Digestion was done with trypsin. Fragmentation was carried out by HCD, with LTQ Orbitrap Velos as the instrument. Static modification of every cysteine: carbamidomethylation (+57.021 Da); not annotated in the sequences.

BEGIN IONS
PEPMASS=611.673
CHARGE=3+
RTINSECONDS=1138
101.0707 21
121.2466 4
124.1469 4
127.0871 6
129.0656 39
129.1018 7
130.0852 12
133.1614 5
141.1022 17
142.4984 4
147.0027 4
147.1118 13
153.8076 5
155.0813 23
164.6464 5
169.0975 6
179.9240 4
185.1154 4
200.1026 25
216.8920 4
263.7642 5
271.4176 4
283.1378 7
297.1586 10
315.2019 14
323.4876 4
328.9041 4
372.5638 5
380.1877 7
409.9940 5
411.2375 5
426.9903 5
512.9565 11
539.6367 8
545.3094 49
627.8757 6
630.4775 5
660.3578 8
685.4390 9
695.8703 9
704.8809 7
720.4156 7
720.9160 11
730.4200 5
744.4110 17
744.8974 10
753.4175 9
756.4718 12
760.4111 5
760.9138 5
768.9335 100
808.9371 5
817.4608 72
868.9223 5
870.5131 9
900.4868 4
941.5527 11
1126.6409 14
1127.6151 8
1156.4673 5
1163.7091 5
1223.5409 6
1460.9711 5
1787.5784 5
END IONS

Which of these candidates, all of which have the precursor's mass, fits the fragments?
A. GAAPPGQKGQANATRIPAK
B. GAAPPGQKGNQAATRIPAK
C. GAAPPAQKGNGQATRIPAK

A = GAAPPGQKGQANATRIPAK.

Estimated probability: 0.99
Explained peaks:
101.0707  a2
127.0871  int(PG-CO)
129.0656  b2
129.1018  y1-H2O
130.0852  y1-NH3
141.1022  int(AP-CO)
147.1118  y1
155.0813  int(PG)
169.0975  int(AP)
200.1026  b3
283.1378  int(PGQ)
297.1586  b4
315.2019  y3
411.2375  int(PGQK)
545.3094  y16+++
627.8757  y12++
685.4390  y6
720.4156  y14++
720.9160  y14++ M+1
756.4718  y7
760.4111  y15-NH3++
760.9138  y15-NH3++ M+1
768.9335  y15++
808.9371  y16-NH3++
817.4608  y16++
870.5131  y8
941.5527  y9
1126.6409  y11